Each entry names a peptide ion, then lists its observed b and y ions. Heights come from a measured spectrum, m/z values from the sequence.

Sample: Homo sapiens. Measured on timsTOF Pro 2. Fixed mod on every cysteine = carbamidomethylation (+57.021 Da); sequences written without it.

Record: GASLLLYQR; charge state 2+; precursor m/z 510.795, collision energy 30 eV
```text
[216.10:64.6] "b3+"
[329.18:22.0] "b4+"
[442.27:31.2] "b5+"
[466.24:100.0] "y3+"
[579.32:97.9] "y4+"
[692.41:75.2] "y5+"
[805.49:91.5] "y6+"
[892.53:59.6] "y7+"
```

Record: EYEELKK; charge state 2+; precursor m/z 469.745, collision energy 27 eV
```text
[275.21:81.5] "y2+"
[293.11:39.5] "b2+"
[388.29:34.6] "y3+"
[517.33:60.5] "y4+"
[551.20:35.2] "b4+"
[646.38:74.7] "y5+"
[792.38:37.0] "b6+"
[809.44:100.0] "y6+"
```

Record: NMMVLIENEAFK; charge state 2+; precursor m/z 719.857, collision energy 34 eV
```text
[246.09:47.4] "b2+"
[294.18:42.3] "y2+"
[365.22:14.3] "y3+"
[377.13:72.6] "b3+"
[476.20:63.4] "b4+"
[494.26:22.9] "y4+"
[589.28:32.0] "b5+"
[608.30:33.2] "y5+"
[702.37:6.9] "b6+"
[737.35:38.3] "y6+"
[831.41:12.0] "b7+"
[850.43:59.4] "y7+"
[945.45:18.9] "b8+"
[963.51:100.0] "y8+"
[1062.58:59.4] "y9+"
[1193.62:28.6] "y10+"
```

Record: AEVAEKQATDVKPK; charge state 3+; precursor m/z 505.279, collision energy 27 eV
```text
[201.09:10.1] "b2+"
[244.17:22.0] "y2+"
[300.16:17.3] "b3+"
[371.19:12.9] "b4+"
[372.26:11.2] "y3+"
[378.70:13.8] "b7++"
[443.75:14.5] "y8++"
[471.33:22.3] "y4+"
[500.24:19.7] "b5+"
[507.80:23.7] "y9++"
[572.32:23.2] "y10++"
[586.36:35.8] "y5+"
[607.84:100.0] "y11++"
[628.33:19.4] "b6+"
[657.37:82.7] "y12++"
[687.40:35.6] "y6+"
[721.90:11.9] "y13++"
[756.39:2.3] "b7+"
[758.44:34.0] "y7+"
[827.43:12.4] "b8+"
[886.50:13.8] "y8+"
[928.47:10.8] "b9+"
[1014.59:14.1] "y9+"
[1043.50:6.8] "b10+"
[1143.64:7.3] "y10+"
```

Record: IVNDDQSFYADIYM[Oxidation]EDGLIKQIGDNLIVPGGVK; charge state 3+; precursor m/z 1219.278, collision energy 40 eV
```text
[442.23:31.0] "b4+"
[457.28:87.3] "y5+"
[556.35:88.7] "y6+"
[685.32:64.8] "b6+"
[782.51:40.8] "y8+"
[1181.69:100.0] "y12+"
[1369.21:64.8] "y25++"
[1381.63:54.9] "b12+"
```

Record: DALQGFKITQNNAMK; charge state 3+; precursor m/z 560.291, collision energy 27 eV
```text
[278.15:34.5] "y2+"
[300.16:45.9] "b3+"
[349.19:17.1] "y3+"
[428.21:19.2] "b4+"
[463.23:16.4] "y4+"
[524.28:22.8] "y9++"
[577.28:36.6] "y5+"
[597.82:13.2] "y10++"
[626.33:100.0] "y11++"
[632.30:19.6] "b6+"
[665.84:22.1] "b12++"
[690.36:86.5] "y12++"
[701.36:12.8] "b13++"
[705.33:3.6] "y6+"
[746.90:39.1] "y13++"
[760.40:17.8] "b7+"
[782.42:23.5] "y14++"
[806.38:54.1] "y7+"
[873.48:7.5] "b8+"
[919.47:37.0] "y8+"
[1047.56:3.6] "y9+"
[1102.59:11.4] "b10+"
[1216.63:7.5] "b11+"
```

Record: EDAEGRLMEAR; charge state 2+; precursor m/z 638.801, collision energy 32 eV
```text
[246.16:100.0] "y2+"
[316.11:87.5] "b3+"
[445.16:65.0] "b4+"
[506.24:37.5] "y4+"
[619.32:62.5] "y5+"
[832.45:68.8] "y7+"
[902.40:76.3] "b8+"
[1031.45:80.0] "b9+"
```

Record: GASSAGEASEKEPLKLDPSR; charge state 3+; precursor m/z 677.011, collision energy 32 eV
```text
[359.20:34.6] "y3+"
[374.17:22.2] "b5+"
[463.28:25.1] "y8++"
[474.23:16.9] "y4+"
[560.23:18.9] "b7+"
[587.31:30.4] "y5+"
[591.85:18.9] "y10++"
[631.27:44.4] "b8+"
[656.37:37.9] "y11++"
[657.81:36.6] "b14++"
[699.88:73.2] "y12++"
[715.41:32.5] "y6+"
[718.30:18.9] "b9+"
[721.86:16.1] "b15++"
[735.40:4.5] "y13++"
[778.40:25.9] "b16++"
[799.92:36.6] "y14++"
[828.43:100.0] "y15++"
[828.49:23.5] "y7+"
[835.92:41.6] "b17++"
[863.95:39.5] "y16++"
[907.47:35.4] "y17++"
[925.55:38.3] "y8+"
[950.98:32.1] "y18++"
[986.50:9.9] "y19++"
[1054.59:21.4] "y9+"
[1104.48:18.5] "b12+"
[1182.68:17.3] "y10+"
[1398.76:4.1] "y12+"
```

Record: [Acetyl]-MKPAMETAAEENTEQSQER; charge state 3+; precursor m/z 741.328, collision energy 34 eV
```text
[302.15:37.8] "b2+"
[304.16:28.1] "y2+"
[432.22:50.2] "y3+"
[439.20:55.8] "y7++"
[451.71:42.8] "b8++"
[470.24:4.6] "b4+"
[487.23:35.9] "b9++"
[496.23:72.8] "y8++"
[519.25:65.0] "y4+"
[560.75:20.3] "y9++"
[601.28:24.4] "b5+"
[616.27:30.9] "b11++"
[625.27:29.0] "y10++"
[647.31:48.9] "y5+"
[660.79:15.2] "y11++"
[673.29:26.3] "b12++"
[696.31:20.3] "y12++"
[723.82:47.0] "b13++"
[730.33:27.7] "b6+"
[776.35:100.0] "y6+"
[831.37:22.1] "b7+"
[877.40:49.3] "y7+"
[902.41:11.5] "b8+"
[960.92:13.4] "y17++"
[973.45:32.3] "b9+"
[991.44:35.9] "y8+"
[1024.96:21.2] "y18++"
[1102.49:35.5] "b10+"
[1120.49:27.7] "y9+"
[1231.53:9.2] "b11+"
[1249.53:21.2] "y10+"
[1320.57:10.1] "y11+"
[1345.58:26.7] "b12+"
[1391.60:10.6] "y12+"
[1446.62:14.3] "b13+"
```

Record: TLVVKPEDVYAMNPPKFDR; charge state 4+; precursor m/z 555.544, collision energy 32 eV
```text
[314.21:8.9] "b3+"
[380.21:83.9] "y6++"
[413.28:41.1] "b4+"
[437.21:27.4] "y3+"
[437.23:58.9] "y7++"
[565.31:39.5] "y4+"
[662.36:8.1] "y5+"
[669.34:91.1] "y11++"
[759.41:100.0] "y6+"
[839.90:78.2] "y14++"
[873.46:34.7] "y7+"
[882.49:55.7] "b8+"
[903.95:83.1] "y15++"
[981.56:36.3] "b9+"
[1004.50:45.2] "y8+"
[1075.54:46.8] "y9+"
[1238.60:53.2] "y10+"
```

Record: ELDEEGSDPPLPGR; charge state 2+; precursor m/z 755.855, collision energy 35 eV
```text
[329.19:51.1] "y3+"
[442.28:54.2] "y4+"
[487.20:51.1] "b4+"
[539.33:47.3] "y5+"
[616.25:46.6] "b5+"
[636.38:100.0] "y6+"
[751.41:40.5] "y7+"
[760.30:44.3] "b7+"
[875.33:63.4] "b8+"
[895.46:42.0] "y9+"
[1024.51:16.8] "y10+"
[1182.52:39.7] "b11+"
[1268.58:32.8] "y12+"
```